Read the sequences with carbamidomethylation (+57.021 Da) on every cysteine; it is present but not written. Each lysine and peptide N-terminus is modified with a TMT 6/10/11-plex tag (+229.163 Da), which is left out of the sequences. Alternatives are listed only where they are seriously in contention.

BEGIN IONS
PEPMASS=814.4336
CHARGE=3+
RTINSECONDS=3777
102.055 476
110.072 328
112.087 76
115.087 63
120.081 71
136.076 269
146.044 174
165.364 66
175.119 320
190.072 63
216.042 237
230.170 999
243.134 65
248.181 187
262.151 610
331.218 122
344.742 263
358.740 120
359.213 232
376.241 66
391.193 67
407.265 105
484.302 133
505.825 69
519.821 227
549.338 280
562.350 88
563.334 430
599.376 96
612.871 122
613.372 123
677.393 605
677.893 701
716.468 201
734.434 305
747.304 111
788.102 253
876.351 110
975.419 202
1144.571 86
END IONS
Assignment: EKPPGASVELVEY[Phospho]LESR (99%)
Modifications: phosphorylation on Y13
Molecular formula: C100[13C]8H176N23[15N]2O36P
Calculated mass: 2440.2657 Da
Precursor error: +5.5 ppm
Intensity explained: 73%
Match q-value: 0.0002
Measured neutral mass: 2440.279 Da
Order taken from the database: P4-G5, Y13-L14
Fragment annotation:
* 230.170 = whole tag
* 677.893 = b9²⁺ isotope
* 262.151 = y2
* 677.393 = b9²⁺
* 102.055 = immonium E
* 563.334 = b7²⁺
* 175.119 = y1
* 136.076 = immonium Y
* 216.042 = immonium Y(ph)
* 359.213 = b1
* 519.821 = b6²⁺
* 975.419 = y7
* 716.468 = b2
* 484.302 = b5²⁺
* 613.372 = b8²⁺ isotope
* 612.871 = b8²⁺
* 331.218 = a1
* 358.740 = b2²⁺
* 747.304 = y5
* 876.351 = y6
* 407.265 = b3²⁺
* 112.087 = immonium R-NH3
* 391.193 = y3
* 243.134 = EL internal

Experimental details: Sample source (organism): Homo sapiens. Sample details: material: epithelial cells; health: HER2-positive breast cancer; extract: phosphotyrosine immunoprecipitation and IMAC phosphopeptide enrichment. Enzyme: trypsin. Recorded with HCD fragmentation (instrument: Q Exactive).